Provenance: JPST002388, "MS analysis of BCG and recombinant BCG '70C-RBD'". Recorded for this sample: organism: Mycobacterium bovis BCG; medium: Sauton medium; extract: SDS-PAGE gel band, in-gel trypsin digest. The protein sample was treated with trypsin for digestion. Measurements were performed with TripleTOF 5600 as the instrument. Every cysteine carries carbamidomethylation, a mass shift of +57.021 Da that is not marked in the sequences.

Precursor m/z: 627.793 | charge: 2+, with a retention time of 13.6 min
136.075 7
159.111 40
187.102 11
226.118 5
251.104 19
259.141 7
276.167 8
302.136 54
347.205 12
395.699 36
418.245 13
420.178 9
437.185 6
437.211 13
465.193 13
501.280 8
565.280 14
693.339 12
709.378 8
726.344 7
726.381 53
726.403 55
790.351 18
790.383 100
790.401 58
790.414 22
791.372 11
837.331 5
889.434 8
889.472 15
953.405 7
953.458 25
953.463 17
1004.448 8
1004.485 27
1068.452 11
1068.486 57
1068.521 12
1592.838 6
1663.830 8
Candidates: {"SVDYPQM[+15.9949]AATR": "99%"}
Modifications: oxidation on M7
Chemical formula: C52H83N15O19S
Calculated monoisotopic mass: 1253.5710 Da
Cleavages seen: 8 of 10
Assigned peaks: {"immonium Y": 136.075, "a2+": 159.111, "b2+": 187.102, "int(PQ)": 226.118, "y2-NH3+": 259.141, "y2+": 276.167, "b3+": 302.136, "y3+": 347.205, "y7++": 395.699, "y4+": 418.245, "a4+": 437.211, "b4+": 465.193, "y5-CH4SO+": 501.280, "y5+": 565.280, "y6+": 693.339, "y7+": 790.383, "b7+": 837.331, "y8+": 953.458, "y9-CH4SO+": 1004.485, "y9+": 1068.486}